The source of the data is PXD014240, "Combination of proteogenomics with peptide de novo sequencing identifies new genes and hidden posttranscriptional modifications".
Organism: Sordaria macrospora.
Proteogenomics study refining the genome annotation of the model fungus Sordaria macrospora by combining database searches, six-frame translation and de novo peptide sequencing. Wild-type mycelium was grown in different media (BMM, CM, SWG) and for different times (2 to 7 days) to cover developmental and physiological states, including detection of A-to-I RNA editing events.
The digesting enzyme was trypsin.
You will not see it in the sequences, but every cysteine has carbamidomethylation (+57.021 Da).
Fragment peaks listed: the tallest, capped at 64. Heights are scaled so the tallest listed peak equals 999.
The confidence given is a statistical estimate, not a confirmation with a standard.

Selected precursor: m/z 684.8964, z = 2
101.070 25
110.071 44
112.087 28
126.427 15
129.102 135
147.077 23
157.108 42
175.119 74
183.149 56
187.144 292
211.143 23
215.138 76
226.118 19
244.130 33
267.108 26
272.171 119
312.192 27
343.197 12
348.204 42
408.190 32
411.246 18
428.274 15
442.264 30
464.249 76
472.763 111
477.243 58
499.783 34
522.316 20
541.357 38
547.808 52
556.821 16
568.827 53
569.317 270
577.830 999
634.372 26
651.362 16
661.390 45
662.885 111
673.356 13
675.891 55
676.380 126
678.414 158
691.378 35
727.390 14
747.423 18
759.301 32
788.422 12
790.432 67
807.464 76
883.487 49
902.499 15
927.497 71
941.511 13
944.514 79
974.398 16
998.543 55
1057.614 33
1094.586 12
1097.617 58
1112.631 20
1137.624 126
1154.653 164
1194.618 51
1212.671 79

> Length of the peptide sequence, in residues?
Number of residues: 11.

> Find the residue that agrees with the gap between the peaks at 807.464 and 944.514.
The gap is 137.050, which matches histidine (H), residue mass 137.059.

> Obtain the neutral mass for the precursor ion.
1367.778 Da, i.e. (m/z − 1.00728) × 2.

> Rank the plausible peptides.
TIPIHEHLRPR - confident

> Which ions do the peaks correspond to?
y9++	577.830
a2	187.144
y9-NH3++	569.317
y9	1154.653
y5	678.414
p-NH3++	676.380
y9-NH3	1137.624
y2	272.171
y7++	472.763
y7	944.514
y6	807.464
y7-NH3++	464.249
b2	215.138
y1	175.119
y7-NH3	927.497
y6-NH3	790.432
b9	1097.617
internal-PIHE	477.243
internal-IP-CO	183.149
p-H2O++	675.891
y9-H2O++	568.827
y5-NH3	661.390
Imm-H	110.071
y1-H2O	157.108
internal-PIH	348.204
y4	541.357
b6	691.378
Imm-R-NH3	112.087
b3	312.192
y10++	634.372
internal-HE	267.108
internal-IP	211.143
y3-NH3	411.246
y3	428.274
internal-PIHEHL	727.390
b8	941.511